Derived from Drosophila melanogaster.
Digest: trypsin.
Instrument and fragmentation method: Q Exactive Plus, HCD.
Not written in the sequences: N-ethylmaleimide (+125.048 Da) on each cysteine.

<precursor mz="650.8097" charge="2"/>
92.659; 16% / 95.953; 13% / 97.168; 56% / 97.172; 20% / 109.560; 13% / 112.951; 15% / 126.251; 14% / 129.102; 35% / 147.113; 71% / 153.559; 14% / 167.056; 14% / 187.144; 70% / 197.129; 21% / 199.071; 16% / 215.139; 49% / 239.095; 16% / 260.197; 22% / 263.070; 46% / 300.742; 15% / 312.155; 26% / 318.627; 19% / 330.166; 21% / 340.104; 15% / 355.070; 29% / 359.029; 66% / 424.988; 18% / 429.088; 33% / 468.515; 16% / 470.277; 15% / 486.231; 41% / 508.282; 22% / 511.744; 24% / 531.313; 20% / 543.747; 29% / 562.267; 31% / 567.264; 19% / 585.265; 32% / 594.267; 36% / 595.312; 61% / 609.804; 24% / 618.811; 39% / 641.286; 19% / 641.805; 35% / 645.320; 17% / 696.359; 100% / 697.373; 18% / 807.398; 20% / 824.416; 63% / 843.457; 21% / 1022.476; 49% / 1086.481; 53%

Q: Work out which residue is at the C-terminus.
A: It is lysine (K).

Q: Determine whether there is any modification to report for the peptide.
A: Yes, the peptide bears oxidation on M4 and oxidation on M9.

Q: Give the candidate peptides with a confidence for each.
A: LTDM(ox)QTSTM(ox)IK
Est. probability: 0.99

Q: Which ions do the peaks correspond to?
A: y6 at 696.359, y1 at 147.113, a2 at 187.144, y7 at 824.416, y5 at 595.312, y9 at 1086.481, y9-64 at 1022.476, b2 at 215.139, internal DM(ox) at 263.070, y8^2+ at 486.231, p-64^2+ at 618.811, y10^2+ at 594.267, y1-18 at 129.102, p-18^2+ at 641.805, y10-18^2+ at 585.265, y10-64^2+ at 562.267, y9^2+ at 543.747, b3-18 at 312.155, y9-64^2+ at 511.744, y2 at 260.197, y4 at 508.282, b3 at 330.166, b2-18 at 197.129, y5-64 at 531.313, y7-17 at 807.398

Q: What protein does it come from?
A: Protein argonaute-1 (AGO1, Q32KD4), residues 465 to 475.

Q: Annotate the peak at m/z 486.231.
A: You are looking at y8^2+ at m/z 486.231, which corresponds to the last 8 residues (MQTSTMIK), charge 2+.